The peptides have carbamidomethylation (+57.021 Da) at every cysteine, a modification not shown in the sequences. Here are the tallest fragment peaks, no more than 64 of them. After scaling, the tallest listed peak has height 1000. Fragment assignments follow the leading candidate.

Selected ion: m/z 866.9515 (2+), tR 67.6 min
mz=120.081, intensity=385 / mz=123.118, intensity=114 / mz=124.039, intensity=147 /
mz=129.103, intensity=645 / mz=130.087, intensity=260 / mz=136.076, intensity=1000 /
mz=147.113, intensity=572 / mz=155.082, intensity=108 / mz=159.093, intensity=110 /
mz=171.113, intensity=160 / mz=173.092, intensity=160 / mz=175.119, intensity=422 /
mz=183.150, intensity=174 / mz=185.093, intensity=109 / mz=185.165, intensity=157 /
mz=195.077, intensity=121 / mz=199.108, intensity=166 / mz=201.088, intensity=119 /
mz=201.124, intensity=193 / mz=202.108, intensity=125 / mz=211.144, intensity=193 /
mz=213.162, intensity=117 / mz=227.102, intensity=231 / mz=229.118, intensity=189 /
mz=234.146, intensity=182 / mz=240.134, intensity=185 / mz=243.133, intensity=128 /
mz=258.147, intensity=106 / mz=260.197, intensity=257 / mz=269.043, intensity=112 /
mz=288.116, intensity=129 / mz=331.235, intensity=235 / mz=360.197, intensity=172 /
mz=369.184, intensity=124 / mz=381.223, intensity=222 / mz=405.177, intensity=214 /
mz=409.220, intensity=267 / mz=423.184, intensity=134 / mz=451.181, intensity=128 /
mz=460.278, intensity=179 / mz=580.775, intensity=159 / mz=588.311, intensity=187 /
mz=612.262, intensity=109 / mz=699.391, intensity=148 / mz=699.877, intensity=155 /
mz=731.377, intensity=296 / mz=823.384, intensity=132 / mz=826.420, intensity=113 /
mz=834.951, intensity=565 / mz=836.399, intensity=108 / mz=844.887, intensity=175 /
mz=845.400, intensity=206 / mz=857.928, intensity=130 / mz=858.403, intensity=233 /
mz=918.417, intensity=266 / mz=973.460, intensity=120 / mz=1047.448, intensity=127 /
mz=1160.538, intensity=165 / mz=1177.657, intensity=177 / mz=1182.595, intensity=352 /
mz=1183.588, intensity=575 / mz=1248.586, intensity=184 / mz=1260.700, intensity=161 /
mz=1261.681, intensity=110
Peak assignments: 120.081 -> imm(F) | 129.103 -> y1-H2O | 130.087 -> y1-NH3 | 147.113 -> y1 | 260.197 -> y2 | 331.235 -> y3 | 381.223 -> a4 | 409.220 -> b4 | 460.278 -> y4 | 580.775 -> b10++ | 731.377 -> y12++ | 834.951 -> precursor-CH4SO++ | 918.417 -> b8 | 1160.538 -> b10 | 1177.657 -> y10
Assignment: TGLHM(+15.99)TNFELLEALK 0.99
Theoretical neutral mass: 1731.8866 Da | Organism: Ectocarpus siliculosus | Precursor neutral mass: 1731.888 Da

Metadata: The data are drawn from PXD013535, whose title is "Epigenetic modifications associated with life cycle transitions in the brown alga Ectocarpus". The specimen is from Ectocarpus siliculosus. Experimental condition: strain: Ec32; material: histones from isolated nuclei; extract: acid-extracted histones, SDS-PAGE gel band, protease digest. Enzyme used for proteolysis: trypsin. Fragmentation by HCD; spectra measured on Q Exactive HF-X.